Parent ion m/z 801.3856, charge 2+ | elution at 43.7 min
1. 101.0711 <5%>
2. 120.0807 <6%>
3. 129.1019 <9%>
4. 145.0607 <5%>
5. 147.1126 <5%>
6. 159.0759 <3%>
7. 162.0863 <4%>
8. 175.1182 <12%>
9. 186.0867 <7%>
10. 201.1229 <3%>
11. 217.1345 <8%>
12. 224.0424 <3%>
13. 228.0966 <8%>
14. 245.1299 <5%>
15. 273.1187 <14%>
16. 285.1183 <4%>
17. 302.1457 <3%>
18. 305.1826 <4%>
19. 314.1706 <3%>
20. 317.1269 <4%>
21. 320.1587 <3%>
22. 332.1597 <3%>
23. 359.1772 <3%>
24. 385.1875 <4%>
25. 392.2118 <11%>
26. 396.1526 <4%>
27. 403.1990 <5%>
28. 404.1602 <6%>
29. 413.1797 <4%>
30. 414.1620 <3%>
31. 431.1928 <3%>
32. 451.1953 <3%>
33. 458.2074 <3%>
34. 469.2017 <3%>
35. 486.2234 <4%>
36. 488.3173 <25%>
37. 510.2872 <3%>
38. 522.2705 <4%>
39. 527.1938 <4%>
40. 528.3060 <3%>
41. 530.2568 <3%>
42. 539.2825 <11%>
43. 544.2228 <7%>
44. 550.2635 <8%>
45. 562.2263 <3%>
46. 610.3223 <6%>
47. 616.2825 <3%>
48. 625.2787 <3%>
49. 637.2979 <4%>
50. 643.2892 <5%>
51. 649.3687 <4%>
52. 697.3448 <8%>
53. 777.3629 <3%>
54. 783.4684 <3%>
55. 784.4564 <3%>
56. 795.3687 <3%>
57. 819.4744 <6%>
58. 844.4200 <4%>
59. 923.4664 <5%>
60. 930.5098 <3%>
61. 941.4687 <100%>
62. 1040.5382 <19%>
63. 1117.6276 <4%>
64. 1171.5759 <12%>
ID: GTSGQMVPFSAFSSAK
Assignment confidence: almost certain
Other possibilities: none
Mods: none; Formula: C70H108N18O23S; Bond coverage: 11 of 15; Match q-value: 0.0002; Measured neutral mass: 1600.757 Da; Order not shown by the fragments: G1-T2, S3-Q5, S14-A15
Fragment assignments: 941.4687 = y9, 1040.5382 = y10, 273.1187 = int SGQ, 1171.5759 = y11, 539.2825 = y5, 392.2118 = y4, 129.1019 = y1-H2O, 550.2635 = int PFSAF, 228.0966 = b3-H2O, 697.3448 = y7, 217.1345 = int PF-CO, 186.0867 = int GQ, 544.2228 = b6-H2O, 610.3223 = y6, 120.0807 = imm F, 404.1602 = int SGQM, 101.0711 = imm Q, 147.1126 = y1, 643.2892 = b7-H2O, 923.4664 = y9-H2O, 403.1990 = int PFSA, 245.1299 = int PF, 145.0607 = int SG, 413.1797 = b5-H2O, 637.2979 = int PFSAFS, 305.1826 = y3, 317.1269 = int GQM, 844.4200 = y8, 285.1183 = b4-H2O, 332.1597 = int PFS, 159.0759 = b2, 562.2263 = b6, 414.1620 = b5-NH3, 201.1229 = y2-NH3, 431.1928 = b5

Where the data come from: The digesting enzyme was trypsin. Instrument of acquisition: Q Exactive HF.